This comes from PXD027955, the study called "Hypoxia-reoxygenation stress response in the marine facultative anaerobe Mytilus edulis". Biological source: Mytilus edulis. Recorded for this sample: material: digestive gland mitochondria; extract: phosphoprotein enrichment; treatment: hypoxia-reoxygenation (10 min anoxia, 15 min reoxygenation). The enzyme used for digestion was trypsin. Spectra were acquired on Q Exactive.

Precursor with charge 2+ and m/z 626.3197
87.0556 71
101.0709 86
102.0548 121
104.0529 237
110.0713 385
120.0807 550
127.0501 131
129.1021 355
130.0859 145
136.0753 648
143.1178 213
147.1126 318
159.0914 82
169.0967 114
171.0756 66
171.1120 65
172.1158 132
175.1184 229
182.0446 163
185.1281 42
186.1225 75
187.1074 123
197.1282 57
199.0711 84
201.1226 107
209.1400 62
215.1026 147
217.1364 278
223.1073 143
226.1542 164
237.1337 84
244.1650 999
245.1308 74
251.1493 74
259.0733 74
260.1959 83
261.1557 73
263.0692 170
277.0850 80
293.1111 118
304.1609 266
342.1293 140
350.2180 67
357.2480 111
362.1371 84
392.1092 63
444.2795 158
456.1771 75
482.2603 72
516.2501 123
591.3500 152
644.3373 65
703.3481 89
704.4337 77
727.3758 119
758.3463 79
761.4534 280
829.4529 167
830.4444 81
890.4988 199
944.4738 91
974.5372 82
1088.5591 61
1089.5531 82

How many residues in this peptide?
11 amino acid residues.

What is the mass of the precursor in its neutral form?
Take the m/z, subtract 1.00728, multiply what remains by 2, and you get 1250.625 Da.

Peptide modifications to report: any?
Yes, it carries oxidation on M3.

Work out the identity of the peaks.
  147.11 y1 +K
  244.17 y2 +P
  357.25 y3 +L
  444.28 y4 +S
  591.35 y5 +F
  704.43 y6 +L
  761.45 y7 +G
  890.50 y8 +E
  215.10 b2 +VD
  362.14 b3 +M[Oxidation]
  129.10 y1-H2O
  130.09 y1-NH3
  226.15 y2-H2O
  1088.56 y10-CH4SO
  944.47 b9-CH4SO
  187.11 a2
  392.11 int(DM[Oxidation]E)
  102.05 immonium E
  104.05 immonium M
  120.08 immonium F
  1089.55 y10-CH4SO M+1

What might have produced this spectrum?
1. VDM[Oxidation]EGLFSLPK	high

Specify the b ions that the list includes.
b2 and b3.